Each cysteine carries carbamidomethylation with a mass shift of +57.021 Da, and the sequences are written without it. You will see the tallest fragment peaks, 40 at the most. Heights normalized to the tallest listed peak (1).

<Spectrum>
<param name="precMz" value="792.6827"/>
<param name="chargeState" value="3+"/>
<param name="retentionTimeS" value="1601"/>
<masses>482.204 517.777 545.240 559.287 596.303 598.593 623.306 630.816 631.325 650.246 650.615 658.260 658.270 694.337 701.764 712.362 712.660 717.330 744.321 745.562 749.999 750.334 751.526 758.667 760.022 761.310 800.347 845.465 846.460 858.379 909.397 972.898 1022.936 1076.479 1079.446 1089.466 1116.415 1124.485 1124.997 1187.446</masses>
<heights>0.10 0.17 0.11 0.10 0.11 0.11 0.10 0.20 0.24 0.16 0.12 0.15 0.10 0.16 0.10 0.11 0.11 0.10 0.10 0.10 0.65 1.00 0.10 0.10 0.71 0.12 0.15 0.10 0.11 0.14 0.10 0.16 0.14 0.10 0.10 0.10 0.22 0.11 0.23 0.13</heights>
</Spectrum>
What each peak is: 1116.415 is y(10); 1187.446 is y(11); 658.260 is y(12)^2; 701.764 is y(13)^2; 1124.485 is y(21)^2; 749.999 is y(21)^3; 845.465 is b(9); 630.816 is b(13)^2; 800.347 is b(16)^2; 1089.466 is y(11)-H3PO4; 545.240 is y(11)-H3PO4^2; 760.022 is p-H3PO4^3; 750.334 is y(21)^3+i; 1124.997 is y(21)^2+i
Candidate peptides:
1. GAPGLAHLQESQAGS[Phospho]DTDVEEGK (50%)
2. GAPGLAHLQESQAGSDT[Phospho]DVEEGK (35%)
The site of the modification is ambiguous.
Neutral mass: 2375.026 Da

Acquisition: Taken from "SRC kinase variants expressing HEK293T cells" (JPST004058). Material from Homo sapiens was analysed. The sample: strain: HEK293T; material: cell lysate; extract: TiO2 phosphopeptide enrichment. The proteins were cleaved with trypsin.